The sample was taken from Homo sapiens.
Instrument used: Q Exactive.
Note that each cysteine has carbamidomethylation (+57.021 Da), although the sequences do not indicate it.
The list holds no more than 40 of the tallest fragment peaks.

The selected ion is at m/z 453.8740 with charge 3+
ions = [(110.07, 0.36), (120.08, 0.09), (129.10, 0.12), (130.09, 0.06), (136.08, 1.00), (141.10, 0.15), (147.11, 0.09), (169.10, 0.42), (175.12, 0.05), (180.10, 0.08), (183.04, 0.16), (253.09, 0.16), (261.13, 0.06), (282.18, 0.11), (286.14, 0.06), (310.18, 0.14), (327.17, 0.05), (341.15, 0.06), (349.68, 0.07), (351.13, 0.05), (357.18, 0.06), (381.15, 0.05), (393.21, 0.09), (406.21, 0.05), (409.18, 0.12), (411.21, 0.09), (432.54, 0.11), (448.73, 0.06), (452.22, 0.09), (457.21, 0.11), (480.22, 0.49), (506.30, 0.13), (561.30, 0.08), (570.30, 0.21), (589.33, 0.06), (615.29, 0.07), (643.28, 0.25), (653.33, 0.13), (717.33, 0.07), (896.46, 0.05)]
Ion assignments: 147.11 (y1); 310.18 (y2); 457.21 (y3); 570.30 (y4); 717.33 (y5); 253.09 (b2); 409.18 (b4); 480.22 (b5); 643.28 (b6); 129.10 (y1-H2O); 130.09 (y1-NH3); 393.21 (y3-CH4SO); 506.30 (y4-CH4SO); 653.33 (y5-CH4SO); 452.22 (a5); 615.29 (a6); 432.54 (precursor-CH4SO+++); 261.13 (internal M(ox)L); 110.07 (imm(H)); 136.08 (imm(Y))
Proposed peptides:
1. HDVGAYM(ox)LM(ox)YK, 0.99
PTMs: oxidation on M7 and oxidation on M9 | Molecular formula: C60H90N14O18S2 | Mass error: +0.2 ppm | Protein's organism: Homo sapiens | Observed mass: 1358.600 Da | Residues the ladder does not order: H1-D2, V3-G4